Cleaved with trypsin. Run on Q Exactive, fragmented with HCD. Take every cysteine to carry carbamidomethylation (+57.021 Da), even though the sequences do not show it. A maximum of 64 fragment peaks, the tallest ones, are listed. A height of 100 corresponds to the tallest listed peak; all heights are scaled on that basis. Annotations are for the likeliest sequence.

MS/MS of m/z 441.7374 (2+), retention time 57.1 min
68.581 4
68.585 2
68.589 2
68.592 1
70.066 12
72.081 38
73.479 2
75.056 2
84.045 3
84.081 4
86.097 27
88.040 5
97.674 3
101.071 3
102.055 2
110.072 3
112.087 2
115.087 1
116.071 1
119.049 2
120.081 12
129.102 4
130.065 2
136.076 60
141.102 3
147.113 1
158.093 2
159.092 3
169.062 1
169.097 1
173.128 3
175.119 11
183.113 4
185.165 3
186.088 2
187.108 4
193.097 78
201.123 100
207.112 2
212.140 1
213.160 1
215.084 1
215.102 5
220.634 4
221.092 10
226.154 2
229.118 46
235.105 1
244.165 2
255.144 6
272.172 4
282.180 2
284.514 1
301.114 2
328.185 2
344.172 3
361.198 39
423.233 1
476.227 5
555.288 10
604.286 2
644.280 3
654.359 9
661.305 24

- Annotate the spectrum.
  - 70.066: imm P
- 72.081: imm V
- 86.097: imm L/I
- 88.040: a1
- 112.087: imm R-NH3
- 141.102: internal PA-CO
- 158.093: y1-NH3
- 169.097: internal PA
- 175.119: y1
- 185.165: internal LV-CO
- 187.108: internal VD-CO
- 201.123: a2
- 213.160: internal LV
- 215.102: internal VD
- 220.634: y4 2+
- 229.118: b2
- 255.144: y2-NH3
- 272.172: y2
- 328.185: b3
- 423.233: y4-NH3
- 555.288: y5
- 654.359: y6

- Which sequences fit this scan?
  DLVDPAPR
Assignment confidence: 98%

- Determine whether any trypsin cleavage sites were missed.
  Missed sites: 0.

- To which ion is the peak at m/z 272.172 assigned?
  The peak at m/z 272.172 comes from y2, that is, the last 2 residues (PR), charge 1+.

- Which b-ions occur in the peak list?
  b2 and b3.